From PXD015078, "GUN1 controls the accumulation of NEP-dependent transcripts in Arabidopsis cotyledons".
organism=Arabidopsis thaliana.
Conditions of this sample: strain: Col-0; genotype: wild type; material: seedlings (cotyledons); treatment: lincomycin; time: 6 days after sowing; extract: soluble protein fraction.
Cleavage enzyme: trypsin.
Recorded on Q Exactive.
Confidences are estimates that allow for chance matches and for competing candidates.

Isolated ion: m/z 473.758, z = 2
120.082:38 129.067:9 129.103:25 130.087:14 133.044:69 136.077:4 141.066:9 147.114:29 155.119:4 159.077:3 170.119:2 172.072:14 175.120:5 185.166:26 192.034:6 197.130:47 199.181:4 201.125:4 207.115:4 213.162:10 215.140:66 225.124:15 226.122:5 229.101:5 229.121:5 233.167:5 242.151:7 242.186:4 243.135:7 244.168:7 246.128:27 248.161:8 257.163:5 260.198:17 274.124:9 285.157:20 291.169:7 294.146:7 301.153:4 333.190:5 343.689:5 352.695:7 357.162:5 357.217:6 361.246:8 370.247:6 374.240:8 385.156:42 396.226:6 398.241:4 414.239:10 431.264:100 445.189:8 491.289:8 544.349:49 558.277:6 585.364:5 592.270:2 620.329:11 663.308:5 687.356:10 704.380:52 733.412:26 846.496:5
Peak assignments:
y1: 147.11
y2: 260.20
y3: 374.24
y4: 431.26
y5: 544.35
y6: 704.38
y6 2+: 352.70
b2: 243.14
y1-H2O: 129.10
y1-NH3: 130.09
y2-H2O: 242.19
y3-NH3: 357.22
y4-NH3: 414.24
y6-NH3: 687.36
b2-H2O: 225.12
b3-H2O: 385.16
a2: 215.14
internal-GN: 172.07
internal-LC[+57.0215]-CO: 246.13
internal-LC[+57.0215]: 274.12
internal-IGN: 285.16
internal-IGNL: 398.24
internal-C[+57.0215]IGN: 445.19
C(cam) immonium: 133.04
Sequence: ELC[+57.0215]IGNLK
Probability correct: 50%
Alternative assignments: ELC[+57.0215]LGNLK - 50%